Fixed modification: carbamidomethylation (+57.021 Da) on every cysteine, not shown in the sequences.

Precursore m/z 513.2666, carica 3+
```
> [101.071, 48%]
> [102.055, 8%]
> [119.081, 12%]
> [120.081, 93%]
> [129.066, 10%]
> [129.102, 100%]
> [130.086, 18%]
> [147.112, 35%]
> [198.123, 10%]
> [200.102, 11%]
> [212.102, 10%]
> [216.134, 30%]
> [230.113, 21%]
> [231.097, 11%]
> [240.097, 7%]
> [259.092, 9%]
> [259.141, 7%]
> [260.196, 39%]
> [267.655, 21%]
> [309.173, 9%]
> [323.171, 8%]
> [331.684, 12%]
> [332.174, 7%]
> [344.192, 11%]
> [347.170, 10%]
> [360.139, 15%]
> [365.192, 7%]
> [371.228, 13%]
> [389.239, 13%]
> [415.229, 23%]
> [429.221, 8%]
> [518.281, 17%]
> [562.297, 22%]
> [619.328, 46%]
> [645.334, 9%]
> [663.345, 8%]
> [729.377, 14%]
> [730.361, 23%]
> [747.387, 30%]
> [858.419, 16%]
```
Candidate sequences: {"SKQAFTQQTEELK": 0.99}
Calculated monoisotopic mass: 1536.7784 Da | Share of listed intensity explained: 91% | Bond coverage: 11 of 12 | Order taken from the database: S1-K2
Explained peaks: 101.071 imm Q, 102.055 imm E, 120.081 imm F, 129.102 y1-H2O, 130.086 y1-NH3, 147.112 y1, 198.123 b2-H2O, 200.102 int QA, 212.102 int TQ-H2O, 216.134 b2, 230.113 int TQ, 231.097 int TE, 259.092 int EE, 260.196 y2, 323.171 b6-H2O^2+, 332.174 b6^2+, 344.192 b3, 347.170 int QAF, 360.139 int TEE, 365.192 y6-H2O^2+, 371.228 y3-H2O, 389.239 y3, 415.229 b4, 429.221 y7-H2O^2+, 518.281 y4, 562.297 b5, 619.328 y5, 645.334 b6-H2O, 663.345 b6, 729.377 y6-H2O, 730.361 y6-NH3, 747.387 y6, 858.419 y7-NH3

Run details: This sample is of Homo sapiens origin. Sample conditions: method: strong cation exchange fractionation; extract: strong cation exchange peptide fraction; fraction: SCX fraction 5. Digestion: trypsin. Fragmentation mode: HCD.